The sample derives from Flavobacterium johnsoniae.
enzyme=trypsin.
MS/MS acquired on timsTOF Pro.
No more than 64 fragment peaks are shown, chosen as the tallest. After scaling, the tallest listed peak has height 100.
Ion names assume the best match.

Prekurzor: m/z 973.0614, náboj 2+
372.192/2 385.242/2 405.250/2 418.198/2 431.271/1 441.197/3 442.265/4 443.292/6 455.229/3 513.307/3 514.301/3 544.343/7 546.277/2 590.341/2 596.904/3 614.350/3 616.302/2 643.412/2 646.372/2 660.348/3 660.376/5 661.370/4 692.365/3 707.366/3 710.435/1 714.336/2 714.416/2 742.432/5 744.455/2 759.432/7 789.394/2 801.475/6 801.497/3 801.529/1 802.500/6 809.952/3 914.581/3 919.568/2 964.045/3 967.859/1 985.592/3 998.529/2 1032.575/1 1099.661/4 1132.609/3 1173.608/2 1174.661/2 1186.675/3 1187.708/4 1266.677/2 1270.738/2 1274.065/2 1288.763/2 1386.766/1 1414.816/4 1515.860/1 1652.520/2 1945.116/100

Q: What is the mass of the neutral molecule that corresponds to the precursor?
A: The neutral mass is 1944.108 Da, from (m/z − 1.00728) × 2.

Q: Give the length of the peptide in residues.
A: The peptide has 19 residues.

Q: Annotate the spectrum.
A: 431.271 (b4), 443.292 (y4), 514.301 (b5-H2O), 544.343 (y5), 643.412 (y6), 660.376 (b6), 744.455 (y7), 759.432 (b7), 801.475 (y8), 914.581 (y9), 964.045 (parent-H2O(2+)), 985.592 (y10), 1099.661 (y11), 1186.675 (y12), 1945.116 (parent)

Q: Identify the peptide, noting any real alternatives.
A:
1) LVAFTQVSNALGTVTPAKK - confident

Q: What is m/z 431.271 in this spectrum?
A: Identity of m/z 431.271: b4 - the first 4 residues (LVAF), charge 1+.